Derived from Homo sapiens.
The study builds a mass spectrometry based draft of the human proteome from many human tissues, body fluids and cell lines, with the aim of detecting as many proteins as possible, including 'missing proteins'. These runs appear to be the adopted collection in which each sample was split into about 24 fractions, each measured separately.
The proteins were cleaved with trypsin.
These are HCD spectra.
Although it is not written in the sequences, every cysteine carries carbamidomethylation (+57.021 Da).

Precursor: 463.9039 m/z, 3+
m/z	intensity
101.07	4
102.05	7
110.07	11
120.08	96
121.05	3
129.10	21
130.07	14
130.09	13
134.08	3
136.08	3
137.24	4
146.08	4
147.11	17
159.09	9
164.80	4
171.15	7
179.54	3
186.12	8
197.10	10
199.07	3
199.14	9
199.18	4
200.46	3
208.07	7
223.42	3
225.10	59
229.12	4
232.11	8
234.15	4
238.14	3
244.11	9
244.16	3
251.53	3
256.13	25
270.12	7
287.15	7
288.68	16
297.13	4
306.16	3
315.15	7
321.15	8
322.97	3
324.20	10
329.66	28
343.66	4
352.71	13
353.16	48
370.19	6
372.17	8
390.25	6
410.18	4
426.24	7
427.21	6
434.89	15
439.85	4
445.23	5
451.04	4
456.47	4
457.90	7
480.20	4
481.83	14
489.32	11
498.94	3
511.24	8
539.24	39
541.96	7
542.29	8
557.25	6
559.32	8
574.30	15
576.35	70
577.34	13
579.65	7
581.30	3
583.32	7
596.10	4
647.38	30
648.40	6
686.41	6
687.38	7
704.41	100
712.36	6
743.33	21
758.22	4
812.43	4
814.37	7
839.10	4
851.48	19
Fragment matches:
m/z 147.11: y1
m/z 234.15: y2
m/z 390.25: y3
m/z 489.32: y4
m/z 576.35: y5
m/z 288.68: y5^2+
m/z 647.38: y6
m/z 324.20: y6^2+
m/z 704.41: y7
m/z 352.71: y7^2+
m/z 851.48: y8
m/z 426.24: y8^2+
m/z 583.32: y10^2+
m/z 434.89: y11^3+
m/z 225.10: b2
m/z 353.16: b3
m/z 539.24: b4
m/z 270.12: b4^2+
m/z 343.66: b5^2+
m/z 743.33: b6
m/z 372.17: b6^2+
m/z 814.37: b7
m/z 129.10: y1-18
m/z 130.09: y1-17
m/z 559.32: y5-17
m/z 687.38: y7-17
m/z 574.30: y10-18^2+
m/z 197.10: a2
m/z 511.24: a4
m/z 457.90: precursor-18^3+
m/z 287.15: QW-28 internal
m/z 315.15: QW internal
m/z 101.07: immonium Q
m/z 110.07: immonium H
m/z 120.08: immonium F
m/z 159.09: immonium W
Peptide call: SHQWFGASVRSK (0.99)
Modified residues: none
Molecular formula: C62H92N20O17
Protein match: Integrin alpha-V (ITGAV, P06756)
Protein positions: 120-131
Protein's organism: Homo sapiens
Observed mass: 1388.690 Da